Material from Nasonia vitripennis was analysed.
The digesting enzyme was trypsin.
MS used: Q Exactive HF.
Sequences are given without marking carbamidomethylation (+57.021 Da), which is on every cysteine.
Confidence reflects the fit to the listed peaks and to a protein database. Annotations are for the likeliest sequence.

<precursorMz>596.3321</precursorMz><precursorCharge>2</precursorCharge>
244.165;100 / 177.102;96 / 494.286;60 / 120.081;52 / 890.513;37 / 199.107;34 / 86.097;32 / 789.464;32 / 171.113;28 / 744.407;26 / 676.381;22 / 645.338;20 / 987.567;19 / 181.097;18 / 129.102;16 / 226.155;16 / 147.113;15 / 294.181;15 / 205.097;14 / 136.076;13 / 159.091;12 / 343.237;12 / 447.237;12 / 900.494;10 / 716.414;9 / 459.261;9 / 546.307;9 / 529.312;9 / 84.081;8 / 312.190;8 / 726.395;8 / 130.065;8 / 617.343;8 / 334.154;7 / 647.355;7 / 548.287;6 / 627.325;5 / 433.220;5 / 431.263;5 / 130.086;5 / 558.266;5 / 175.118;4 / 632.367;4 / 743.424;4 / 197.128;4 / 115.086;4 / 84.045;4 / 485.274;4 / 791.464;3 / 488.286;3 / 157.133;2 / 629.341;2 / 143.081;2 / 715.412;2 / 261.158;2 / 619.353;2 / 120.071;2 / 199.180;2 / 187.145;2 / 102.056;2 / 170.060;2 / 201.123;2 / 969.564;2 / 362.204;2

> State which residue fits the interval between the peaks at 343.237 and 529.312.
The interval measures 186.075 and matches tryptophan (W), residue mass 186.079.

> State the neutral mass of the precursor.
The m/z less the proton mass (1.00728), all multiplied by 2, is 1190.650 Da.

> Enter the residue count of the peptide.
10 residues.

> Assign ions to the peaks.
y(1) = 147.113 | y(2) = 244.165 | y(3) = 343.237 | y(4) = 529.312 | y(5) = 676.381 | y(6) = 789.464 | y(7) = 890.513 | y(8) = 987.567 | y(8)++ = 494.286 | b(2) = 205.097 | y(1)-H2O = 129.102 | y(1)-NH3 = 130.086 | y(2)-H2O = 226.155 | b(6)-H2O = 645.338 | a(2) = 177.102 | internal PT-CO = 171.113 | internal PT-H2O = 181.097 | internal VP = 197.128 | internal PT = 199.107 | internal LF = 261.158 | internal PTL-H2O = 294.181 | internal PTL = 312.190 | internal FW = 334.154 | internal FWV = 433.220 | internal LFW = 447.237 | internal FPTL = 459.261 | internal LFWV = 546.307 | internal TLFW = 548.287 | internal PTLFWV = 744.407 | immonium K-NH3 = 84.081 | immonium L/I = 86.097 | immonium F = 120.081 | immonium W = 159.091

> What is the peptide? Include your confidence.
GFPTLFWVPK, probability 0.99

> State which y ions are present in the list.
y1, y2, y3, y4, y5, y6, y7 and y8.

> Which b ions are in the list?
b2.

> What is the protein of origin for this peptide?
Protein disulfide-isomerase (A0A7M7G183), residues 442 to 451.

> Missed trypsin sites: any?
No missed cleavages.